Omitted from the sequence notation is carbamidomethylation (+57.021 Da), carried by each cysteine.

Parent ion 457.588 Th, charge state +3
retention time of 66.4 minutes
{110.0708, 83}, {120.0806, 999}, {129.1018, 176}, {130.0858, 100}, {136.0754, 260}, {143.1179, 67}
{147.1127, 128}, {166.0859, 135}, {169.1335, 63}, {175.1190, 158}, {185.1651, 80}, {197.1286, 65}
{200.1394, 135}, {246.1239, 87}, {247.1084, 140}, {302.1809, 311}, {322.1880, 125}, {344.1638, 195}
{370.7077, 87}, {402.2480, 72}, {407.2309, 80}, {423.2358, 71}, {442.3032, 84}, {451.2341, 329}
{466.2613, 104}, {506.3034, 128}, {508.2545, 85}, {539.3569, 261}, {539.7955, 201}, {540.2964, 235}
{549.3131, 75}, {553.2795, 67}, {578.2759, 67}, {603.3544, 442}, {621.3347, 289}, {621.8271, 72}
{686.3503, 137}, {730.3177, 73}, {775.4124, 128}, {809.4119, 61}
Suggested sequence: LAHEIGFPVM[Oxidation]IK
Assignment confidence: 0.99
Calculated mass: 1369.7428 Da
Intensity explained: 61%
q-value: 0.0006
Measured neutral mass: 1369.742 Da
Stretches of unproven order: L1-H3, I5-G6, M10-I11
Fragment assignments: [(147.1127, "y(1) +K"), (407.2309, "y(3) +M[Oxidation]I"), (506.3034, "y(4) +V"), (603.3544, "y(5) +P"), (302.1809, "y(5)^2"), (322.1880, "b(3) +LAH"), (451.2341, "b(4) +E"), (621.3347, "b(6) +IG"), (129.1018, "y(1)-H2O"), (130.0858, "y(1)-NH3"), (442.3032, "y(4)-CH4SO"), (539.3569, "y(5)-CH4SO"), (423.2358, "a(4)"), (169.1335, "PV-CO internal"), (197.1286, "PV internal"), (344.1638, "PVM[Oxidation] internal"), (110.0708, "imm. H"), (120.0806, "imm. F")]

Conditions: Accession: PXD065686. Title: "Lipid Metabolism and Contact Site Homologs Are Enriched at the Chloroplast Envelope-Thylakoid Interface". The sample analysed here came from Lathyrus oleraceus. Experimental condition: material: chloroplast membrane fraction; extract: sucrose gradient membrane fraction, in-gel tryptic digest. The peptides result from digestion with trypsin. Which instrument? Orbitrap Eclipse.